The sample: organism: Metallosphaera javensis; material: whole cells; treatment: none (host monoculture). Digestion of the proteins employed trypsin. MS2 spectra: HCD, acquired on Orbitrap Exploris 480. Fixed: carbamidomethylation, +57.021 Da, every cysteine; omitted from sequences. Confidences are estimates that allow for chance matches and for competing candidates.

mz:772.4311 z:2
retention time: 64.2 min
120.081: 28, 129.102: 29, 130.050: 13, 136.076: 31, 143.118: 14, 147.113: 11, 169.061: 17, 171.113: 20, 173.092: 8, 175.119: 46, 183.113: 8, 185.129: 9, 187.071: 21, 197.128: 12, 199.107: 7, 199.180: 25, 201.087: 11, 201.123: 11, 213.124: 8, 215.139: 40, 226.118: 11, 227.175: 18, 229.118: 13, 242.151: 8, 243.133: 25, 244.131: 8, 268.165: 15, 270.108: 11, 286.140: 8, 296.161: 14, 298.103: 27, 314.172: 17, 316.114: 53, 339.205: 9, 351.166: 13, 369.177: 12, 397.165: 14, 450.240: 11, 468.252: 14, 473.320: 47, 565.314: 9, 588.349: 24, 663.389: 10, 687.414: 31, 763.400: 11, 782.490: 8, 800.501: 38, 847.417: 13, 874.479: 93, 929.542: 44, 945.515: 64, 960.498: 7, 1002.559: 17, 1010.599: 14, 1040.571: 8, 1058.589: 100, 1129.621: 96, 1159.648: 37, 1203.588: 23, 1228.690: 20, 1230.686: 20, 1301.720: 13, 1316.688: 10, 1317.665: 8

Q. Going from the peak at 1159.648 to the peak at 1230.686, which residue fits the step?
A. With a residue mass of 71.037, alanine (A) matches the gap of 71.038.

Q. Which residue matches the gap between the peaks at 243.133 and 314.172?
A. The step is 71.039; alanine (A) has residue mass 71.037 and matches it.

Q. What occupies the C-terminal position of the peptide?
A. It is arginine (R).

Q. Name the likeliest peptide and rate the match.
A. ELAATLAPNFIVER - confident

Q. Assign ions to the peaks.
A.
120.081: Imm-F
175.119: y(1)
215.139: a(2)
226.118: AAT-H2O internal
243.133: b(2)
244.131: AAT internal
296.161: b(3)-H2O
314.172: b(3)
663.389: y(5)
874.479: y(7)
945.515: y(8)
1159.648: y(10)
1230.686: y(11)
1301.720: y(12)

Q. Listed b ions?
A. b2 and b3.

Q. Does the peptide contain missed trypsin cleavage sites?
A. No missed cleavages.

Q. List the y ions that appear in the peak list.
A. y1, y5, y7, y8, y10, y11 and y12.